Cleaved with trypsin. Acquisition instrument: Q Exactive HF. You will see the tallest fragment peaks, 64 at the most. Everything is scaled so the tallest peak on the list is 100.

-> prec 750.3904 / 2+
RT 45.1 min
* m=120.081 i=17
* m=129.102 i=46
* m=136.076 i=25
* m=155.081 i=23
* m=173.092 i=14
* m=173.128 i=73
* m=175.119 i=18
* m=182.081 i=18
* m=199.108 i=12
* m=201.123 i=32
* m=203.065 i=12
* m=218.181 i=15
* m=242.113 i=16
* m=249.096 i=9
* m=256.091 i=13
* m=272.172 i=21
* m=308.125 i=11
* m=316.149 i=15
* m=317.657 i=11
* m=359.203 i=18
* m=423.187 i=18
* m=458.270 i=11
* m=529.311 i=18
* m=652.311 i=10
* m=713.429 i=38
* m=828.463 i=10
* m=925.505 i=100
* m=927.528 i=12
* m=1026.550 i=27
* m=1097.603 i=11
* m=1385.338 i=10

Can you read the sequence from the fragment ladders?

Precursor (2+) at m/z 750.3904: neutral mass 1498.766 Da.

y series, read from the C-terminus, starting from water plus a proton (19.018):
y1 175.119: +156.101 = R
y2 272.172: +97.053 = P
y3 359.203: +87.031 = S
y4 458.270: +99.067 = V
y5 529.311: +71.041 = A
y7 713.429: +184.118 = a gap, perhaps A + L/I
y8 828.463: +115.034 = D
y9 925.505: +97.042 = P
y10 1026.550: +101.045 = T
y11 1097.603: +71.053 = A
From the last y ion to the whole peptide (MH+): 402.17 = a gap (residues unknown)

b series, reading in from the N-terminus, initial value a proton (1.007):
b2 201.123: +200.116 = a gap, perhaps L/I + S, or T + V
b3 316.149: +115.026 = D

Joining the ladders at b 316.149 and y 1097.603: 87.03 = S

Together the steps give <200.116>DSATPD<184.118>AVSPR, with each open stretch written as its mass.

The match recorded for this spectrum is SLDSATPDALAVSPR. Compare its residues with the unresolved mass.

200.116 Da is SL, whose residues add up to 200.116.
184.118 Da is AL, whose residues add up to 184.121.
The whole peptide comes to 1498.763 Da, against 1498.766 measured.

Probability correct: 99%
Assignments: 175.119 (y1); 272.172 (y2); 359.203 (y3); 458.270 (y4); 529.311 (y5); 713.429 (y7); 828.463 (y8); 925.505 (y9); 1026.550 (y10); 1097.603 (y11); 201.123 (b2); 316.149 (b3); 173.128 (a2); 155.081 (AT-H2O internal); 173.092 (AT internal); 199.108 (TP internal); 203.065 (DS internal)